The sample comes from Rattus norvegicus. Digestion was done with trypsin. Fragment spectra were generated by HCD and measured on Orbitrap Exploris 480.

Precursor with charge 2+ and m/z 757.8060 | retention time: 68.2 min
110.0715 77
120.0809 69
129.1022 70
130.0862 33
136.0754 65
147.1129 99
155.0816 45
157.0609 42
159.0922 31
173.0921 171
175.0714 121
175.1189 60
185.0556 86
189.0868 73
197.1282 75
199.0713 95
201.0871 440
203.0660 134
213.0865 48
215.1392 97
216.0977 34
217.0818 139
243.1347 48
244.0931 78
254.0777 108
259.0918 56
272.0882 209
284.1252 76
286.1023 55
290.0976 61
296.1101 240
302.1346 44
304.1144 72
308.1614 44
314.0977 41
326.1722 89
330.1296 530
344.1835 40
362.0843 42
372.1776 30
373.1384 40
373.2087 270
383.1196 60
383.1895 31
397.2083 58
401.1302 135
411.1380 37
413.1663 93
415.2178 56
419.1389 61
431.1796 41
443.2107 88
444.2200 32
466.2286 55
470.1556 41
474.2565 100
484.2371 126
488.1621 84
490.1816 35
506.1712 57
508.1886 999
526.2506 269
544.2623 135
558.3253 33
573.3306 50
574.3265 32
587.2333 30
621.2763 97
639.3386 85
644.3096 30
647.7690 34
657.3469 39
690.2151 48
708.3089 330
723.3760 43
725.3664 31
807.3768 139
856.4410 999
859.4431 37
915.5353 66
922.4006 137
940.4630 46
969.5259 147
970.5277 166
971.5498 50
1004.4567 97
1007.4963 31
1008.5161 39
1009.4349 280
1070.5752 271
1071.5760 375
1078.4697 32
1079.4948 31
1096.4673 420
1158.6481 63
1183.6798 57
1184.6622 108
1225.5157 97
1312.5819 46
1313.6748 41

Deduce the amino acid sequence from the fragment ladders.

Precursor: m/z 757.8060; charge: 2+; neutral mass: 1513.597 Da.

y series (read from the C-terminus; start 19.018, water plus a proton):
y1 147.1129: +128.0951 = K
y2 296.1101: +148.9972 = C(+45.99)
y3 411.1380: +115.0279 = D
y4 508.1886: +97.0506 = P
y5 621.2763: +113.0877 = L/I
y6 708.3089: +87.0326 = S
y7 807.3768: +99.0679 = V
y8 922.4006: +115.0238 = D
y9 1009.4349: +87.0343 = S
y10 1096.4673: +87.0324 = S
y11 1225.5157: +129.0484 = E
What remains between the final y ion and the whole peptide (MH+)? 289.09 = a gap, not read here

b-ion series, N-terminus onward, starting at 1.007 (a proton):
b2 203.0660: +202.0587 = possibly A + M, or D + S (order not shown)
b3 290.0976: +87.0316 = S
b4 419.1389: +129.0413 = E
b5 506.1712: +87.0323 = S

These singly charged ions give only part of the sequence: <gap 202.0587>SESSDVSLPDC[Methylthio]K. L stands for leucine or isoleucine, which have the same mass.

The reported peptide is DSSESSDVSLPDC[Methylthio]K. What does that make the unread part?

DS accounts for the 202.0587 gap (calc. 202.059).
The peptide's calculated mass is 1513.591 Da.

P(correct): 0.99
Ions assigned:
- 147.1129: y1
- 296.1101: y2
- 411.1380: y3
- 508.1886: y4
- 621.2763: y5
- 708.3089: y6
- 807.3768: y7
- 922.4006: y8
- 1009.4349: y9
- 1096.4673: y10
- 1225.5157: y11
- 203.0660: b2
- 290.0976: b3
- 419.1389: b4
- 506.1712: b5
- 129.1022: y1-H2O
- 130.0862: y1-NH3
- 490.1816: y4-H2O
- 1078.4697: y10-H2O
- 647.7690: y12-H2O++
- 185.0556: b2-H2O
- 272.0882: b3-H2O
- 401.1302: b4-H2O
- 488.1621: b5-H2O
- 690.2151: b7-H2O
- 175.0714: a2
- 284.1252: int. SDV-H2O
- 286.1023: int. SSE-H2O
- 302.1346: int. SDV
- 304.1144: int. SSE
- 326.1722: int. LPD
- 362.0843: int. PDC[Methylthio]
- 415.2178: int. DVSL